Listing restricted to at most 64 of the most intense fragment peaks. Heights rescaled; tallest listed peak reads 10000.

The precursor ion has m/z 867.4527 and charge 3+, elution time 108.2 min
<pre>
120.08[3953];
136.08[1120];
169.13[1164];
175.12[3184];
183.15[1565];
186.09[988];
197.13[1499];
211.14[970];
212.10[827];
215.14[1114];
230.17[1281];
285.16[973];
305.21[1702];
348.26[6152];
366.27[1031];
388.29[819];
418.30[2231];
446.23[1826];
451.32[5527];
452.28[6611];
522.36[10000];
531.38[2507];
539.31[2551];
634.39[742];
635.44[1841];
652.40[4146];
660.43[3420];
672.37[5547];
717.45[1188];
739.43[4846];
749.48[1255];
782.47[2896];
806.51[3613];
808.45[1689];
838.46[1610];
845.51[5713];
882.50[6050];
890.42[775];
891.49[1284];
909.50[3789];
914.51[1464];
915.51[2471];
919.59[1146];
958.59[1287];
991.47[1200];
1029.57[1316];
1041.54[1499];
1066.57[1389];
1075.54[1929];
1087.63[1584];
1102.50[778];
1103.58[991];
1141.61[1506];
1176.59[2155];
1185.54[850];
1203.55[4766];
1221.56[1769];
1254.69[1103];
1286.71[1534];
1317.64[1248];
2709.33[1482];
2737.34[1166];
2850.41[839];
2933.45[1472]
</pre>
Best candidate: (tmtpro)-FSLSC(triox)TETLMSELGNIAK(tmtpro) (prob. 90%)
Mass error: -0.3 ppm
Matched intensity: 40%
Organism: Rattus norvegicus
Fragment ions: 451.32 [y1+]; 522.36 [y2+]; 635.44 [y3+]; 749.48 [y4+]; 806.51 [y5+]; 919.59 [y6+]; 452.28 [b1+]; 539.31 [b2+]; 652.40 [b3+]; 739.43 [b4+]; 890.42 [b5+]; 991.47 [b6+]; 1221.56 [b8+]; 634.39 [b3-H2O+]; 1102.50 [b7-H2O+]; 1203.55 [b8-H2O+]; 285.16 [int(LGN)]; 120.08 [imm. F]; 305.21 [tag ion]

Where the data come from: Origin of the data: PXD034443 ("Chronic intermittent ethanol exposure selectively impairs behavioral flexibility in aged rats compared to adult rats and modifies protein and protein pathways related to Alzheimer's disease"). Species sampled: Rattus norvegicus. Sample conditions: material: hippocampus; time: young adult (8 weeks old at start); tmt mix: ethanol gavage and water gavage rats; fraction: 8. Cleaved with trypsin. Instrument of acquisition: Q Exactive HF.